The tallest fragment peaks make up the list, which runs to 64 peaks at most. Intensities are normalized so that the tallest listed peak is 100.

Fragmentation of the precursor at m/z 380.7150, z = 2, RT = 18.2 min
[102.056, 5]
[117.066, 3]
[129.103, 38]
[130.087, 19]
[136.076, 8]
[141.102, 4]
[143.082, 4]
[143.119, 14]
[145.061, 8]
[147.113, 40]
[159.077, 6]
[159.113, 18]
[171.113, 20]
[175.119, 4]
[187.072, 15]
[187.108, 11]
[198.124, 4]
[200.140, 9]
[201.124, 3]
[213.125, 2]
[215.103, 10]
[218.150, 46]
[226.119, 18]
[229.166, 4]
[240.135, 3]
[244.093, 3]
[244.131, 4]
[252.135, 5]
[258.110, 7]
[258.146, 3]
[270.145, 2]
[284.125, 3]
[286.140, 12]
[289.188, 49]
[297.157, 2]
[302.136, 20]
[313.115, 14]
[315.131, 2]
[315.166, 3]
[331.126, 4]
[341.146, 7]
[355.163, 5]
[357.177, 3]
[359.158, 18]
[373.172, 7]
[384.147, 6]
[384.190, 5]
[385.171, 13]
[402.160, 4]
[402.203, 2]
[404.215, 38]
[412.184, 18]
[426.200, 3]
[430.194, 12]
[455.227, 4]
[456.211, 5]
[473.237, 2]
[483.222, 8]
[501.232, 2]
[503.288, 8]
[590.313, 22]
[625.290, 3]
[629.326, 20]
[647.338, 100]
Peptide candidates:
  IGSVDAAK 99%
Calculated monoisotopic mass: 759.4127 Da | Mass error: +3.6 ppm | Observed mass: 759.415 Da | Order not shown by the fragments: none
Marked peaks: 647.338 is y7 | 289.188 is y3 | 218.150 is y2 | 147.113 is y1 | 129.103 is y1-H2O | 404.215 is y4 | 590.313 is y6 | 302.136 is SVD internal | 171.113 is b2 | 629.326 is y7-H2O | 130.087 is y1-NH3 | 226.119 is GSV-H2O internal | 359.158 is GSVD internal | 159.113 is SV-CO internal | 187.072 is DA internal | 143.119 is a2 | 286.140 is VDA internal | 187.108 is SV internal | 215.103 is VD internal | 200.140 is y2-H2O | 503.288 is y5 | 145.061 is GS internal | 258.110 is DAA internal | 373.172 is SVDA internal | 159.077 is DA-CO internal | 244.131 is GSV internal | 143.082 is AA internal | 258.146 is b3 | 284.125 is SVD-H2O internal | 240.135 is b3-H2O | 357.177 is VDAA internal | 117.066 is GS-CO internal | 315.166 is y7-H2O²⁺ | 201.124 is y2-NH3

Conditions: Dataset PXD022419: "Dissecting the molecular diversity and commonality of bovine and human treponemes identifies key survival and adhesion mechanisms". Sample conditions: material: cell pellet. Protein cleavage by trypsin. Run on Q Exactive.